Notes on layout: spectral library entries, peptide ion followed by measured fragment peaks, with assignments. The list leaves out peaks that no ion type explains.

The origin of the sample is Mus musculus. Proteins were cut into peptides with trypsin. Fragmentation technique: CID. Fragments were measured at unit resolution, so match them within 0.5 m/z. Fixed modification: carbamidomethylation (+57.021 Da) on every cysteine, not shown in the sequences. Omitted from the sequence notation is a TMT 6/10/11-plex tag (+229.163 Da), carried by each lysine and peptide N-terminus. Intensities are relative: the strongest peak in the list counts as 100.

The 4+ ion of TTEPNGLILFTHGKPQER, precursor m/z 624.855
443.69	8	y9³⁺ or y5²⁺
472.38	19	y6²⁺
481.33	19	y10³⁺
540.90	19	y7²⁺
556.62	9	y12³⁺
561.14	13	b3
562.13	5	b3 isotope
575.66	8	y13³⁺ or b9-H2O²⁺
591.27	19	y8²⁺
620.27	7	precursor-H2O⁴⁺
646.19	20	y15³⁺
664.87	58	y9²⁺
721.54	100	y10²⁺
774.80	9	b17³⁺
777.54	25	b12²⁺
778.33	48	y11²⁺
829.22	20	b6
830.24	9	b6 isotope
834.57	4	y12²⁺
863.18	11	y13²⁺
920.26	4	y14²⁺
942.24	18	b7
1055.42	6	b8
How sure: 0.99